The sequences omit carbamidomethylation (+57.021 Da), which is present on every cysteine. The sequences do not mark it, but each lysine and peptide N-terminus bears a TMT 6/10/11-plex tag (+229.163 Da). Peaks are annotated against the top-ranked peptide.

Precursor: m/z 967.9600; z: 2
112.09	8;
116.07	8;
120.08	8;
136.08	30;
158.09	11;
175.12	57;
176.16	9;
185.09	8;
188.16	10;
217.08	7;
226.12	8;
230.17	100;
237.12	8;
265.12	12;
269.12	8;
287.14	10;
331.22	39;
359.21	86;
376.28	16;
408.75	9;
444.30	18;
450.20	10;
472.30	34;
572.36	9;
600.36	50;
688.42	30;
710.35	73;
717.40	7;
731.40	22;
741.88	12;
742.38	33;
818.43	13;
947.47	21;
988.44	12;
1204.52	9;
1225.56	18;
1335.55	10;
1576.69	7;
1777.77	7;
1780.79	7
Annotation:
ion	m/z
y1	175.12
y6	710.35
y8	988.44
y10	1204.52
y11	1335.55
y13	1576.69
b1	359.21
b2	472.30
b3	600.36
b4	731.40
b5	818.43
b6	947.47
b8	1225.56
y1-NH3	158.09
y2-NH3	287.14
y3-NH3	450.20
a1	331.22
a2	444.30
a3	572.36
int. SE	217.08
int. TY-CO	237.12
int. TY	265.12
immonium R-NH3	112.09
immonium Y	136.08
tag ion	230.17
Leading candidate: EIQMSEYDAATYER [99%]
Monoisotopic mass: 1933.8930 Da
Mass error: +6.4 ppm
Bonds covered: 8 of 13
From protein: von Willebrand factor A domain-containing protein 8 (Vwa8, Q8CC88)
Residues: 1629-1642
Species: Mus musculus

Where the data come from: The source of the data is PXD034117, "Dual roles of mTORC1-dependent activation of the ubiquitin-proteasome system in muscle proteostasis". Sample origin: Mus musculus. Experimental condition: material: skeletal muscle. Proteolytic enzyme: trypsin. Measured on Q Exactive HF.